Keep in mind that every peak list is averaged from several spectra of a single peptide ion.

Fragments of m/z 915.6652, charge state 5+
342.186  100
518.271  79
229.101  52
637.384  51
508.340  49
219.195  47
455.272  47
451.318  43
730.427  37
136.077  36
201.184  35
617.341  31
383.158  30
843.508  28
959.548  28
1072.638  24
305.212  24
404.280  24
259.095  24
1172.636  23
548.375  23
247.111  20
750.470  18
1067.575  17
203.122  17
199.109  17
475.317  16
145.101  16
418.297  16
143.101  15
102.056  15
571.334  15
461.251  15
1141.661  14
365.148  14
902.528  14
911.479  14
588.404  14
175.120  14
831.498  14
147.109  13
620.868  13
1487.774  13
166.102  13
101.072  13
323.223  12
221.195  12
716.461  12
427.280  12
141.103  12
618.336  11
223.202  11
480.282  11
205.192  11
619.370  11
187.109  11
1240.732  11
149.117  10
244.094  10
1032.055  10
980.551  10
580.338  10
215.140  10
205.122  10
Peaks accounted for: imm Q at 101.072 | imm E at 102.056 | imm Y at 136.077 | cleaved tag at 305.212 | internal PLM at 342.186 | b1 at 418.297 | y1 at 451.318 | b2 at 475.317 | y2 at 508.340 | y3-H2O at 619.370 | y3 at 637.384 | y4 at 750.470 | b22+++ at 911.479 | b7 at 980.551 | b16++ at 1032.055 | b17++ at 1067.575 | b19++ at 1172.636
Peptide: (+304.21)-IGSFEAALLAYVDRDHAPLMQEINQTGGYN(+0.98)DEIEGK(+304.21)
Posterior probability: 0.45
Alternative assignments: (+304.21)-IGSFEAALLAYVDRDHAPLMQEIN(+0.98)QTGGYNDEIEGK(+304.21), probability 0.45
The doubt is over which residue is modified.
Source protein: ATP synthase subunit alpha (atpA, P0ABB0)
Protein positions: 464-499
Species: Escherichia coli

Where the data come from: The analysed material came from Escherichia coli. Dissociation method: HCD.